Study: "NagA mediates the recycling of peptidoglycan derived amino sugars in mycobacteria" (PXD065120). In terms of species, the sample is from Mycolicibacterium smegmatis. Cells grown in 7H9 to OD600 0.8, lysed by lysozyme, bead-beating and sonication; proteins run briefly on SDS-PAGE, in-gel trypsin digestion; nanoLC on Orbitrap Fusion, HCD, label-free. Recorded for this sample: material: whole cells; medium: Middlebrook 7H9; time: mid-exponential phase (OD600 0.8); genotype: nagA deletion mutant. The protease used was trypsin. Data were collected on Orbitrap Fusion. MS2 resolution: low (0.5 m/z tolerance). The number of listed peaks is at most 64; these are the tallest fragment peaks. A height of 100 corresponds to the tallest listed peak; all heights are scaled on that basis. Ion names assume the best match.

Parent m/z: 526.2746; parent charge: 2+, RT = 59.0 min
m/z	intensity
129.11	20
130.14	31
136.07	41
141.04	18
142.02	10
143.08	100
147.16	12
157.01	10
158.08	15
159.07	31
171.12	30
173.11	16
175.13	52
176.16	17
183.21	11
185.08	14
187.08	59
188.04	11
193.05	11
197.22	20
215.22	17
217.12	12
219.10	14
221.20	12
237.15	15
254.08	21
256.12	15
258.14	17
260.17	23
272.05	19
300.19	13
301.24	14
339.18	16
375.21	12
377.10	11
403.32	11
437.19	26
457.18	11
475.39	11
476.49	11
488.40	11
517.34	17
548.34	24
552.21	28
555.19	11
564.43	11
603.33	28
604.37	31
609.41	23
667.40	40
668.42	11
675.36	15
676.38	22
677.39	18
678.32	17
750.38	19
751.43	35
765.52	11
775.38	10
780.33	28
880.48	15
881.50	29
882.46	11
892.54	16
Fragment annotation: 175.13 is y1 | 437.19 is y3 | 552.21 is y4 | 667.40 is y5 | 780.33 is y6 | 881.50 is y7 | 171.12 is b2 | 272.05 is b3 | 158.08 is y1-NH3 | 254.08 is b3-H2O | 143.08 is a2 | 517.34 is precursor-H2O^2+ | 136.07 is imm(Y) | 668.42 is y5 iso1 | 882.46 is y7 iso1
Possible sequences: {"GLTLDDVYR": 0.99}
Theoretical neutral mass: 1050.5346 Da
Mass error: +0.1 ppm
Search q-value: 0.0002
Organism: Mycolicibacterium smegmatis
Observed mass: 1050.535 Da
Residues whose order the peaks leave open: G1-L2, V7-Y8